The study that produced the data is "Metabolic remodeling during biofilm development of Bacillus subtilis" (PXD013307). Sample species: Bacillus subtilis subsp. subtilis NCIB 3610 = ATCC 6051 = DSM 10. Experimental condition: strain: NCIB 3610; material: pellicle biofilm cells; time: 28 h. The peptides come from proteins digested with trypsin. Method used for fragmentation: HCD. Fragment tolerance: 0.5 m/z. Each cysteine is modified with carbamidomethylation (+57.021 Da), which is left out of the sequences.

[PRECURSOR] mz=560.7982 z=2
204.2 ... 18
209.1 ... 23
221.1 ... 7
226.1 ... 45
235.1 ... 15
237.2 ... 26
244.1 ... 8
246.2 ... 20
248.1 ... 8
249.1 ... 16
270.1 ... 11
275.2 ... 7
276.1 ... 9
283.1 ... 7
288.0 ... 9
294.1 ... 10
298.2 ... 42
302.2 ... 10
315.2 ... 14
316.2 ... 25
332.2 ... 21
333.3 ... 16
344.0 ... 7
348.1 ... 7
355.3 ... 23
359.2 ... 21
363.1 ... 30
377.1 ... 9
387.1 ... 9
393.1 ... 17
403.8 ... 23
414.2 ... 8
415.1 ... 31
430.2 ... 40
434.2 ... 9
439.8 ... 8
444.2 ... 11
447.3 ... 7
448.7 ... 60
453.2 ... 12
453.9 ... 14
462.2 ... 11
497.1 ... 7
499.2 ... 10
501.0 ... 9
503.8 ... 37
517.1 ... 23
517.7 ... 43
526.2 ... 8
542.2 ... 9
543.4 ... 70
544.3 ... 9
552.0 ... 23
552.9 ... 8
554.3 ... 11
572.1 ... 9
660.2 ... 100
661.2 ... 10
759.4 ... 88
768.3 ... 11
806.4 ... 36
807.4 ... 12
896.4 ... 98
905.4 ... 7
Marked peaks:
204.2 y2
298.2 b2-NH3
315.2 b2
316.2 y3-NH3
355.3 y7++
403.8 y8++
430.2 y4
497.1 y9++
552.0 p-H2O++
554.3 y6-H2O
572.1 y6
806.4 y8
807.4 y8 13C
ID: KWPHAAPEGK
P(correct): 98%
Molecular formula: C52H77N15O13; Error: -0.6 ppm; Bonds covered: 6 of 9; Protein: Coproporphyrinogen III oxidase (cgoX, P32397); Taxon: Bacillus subtilis; Precursor neutral mass: 1119.582 Da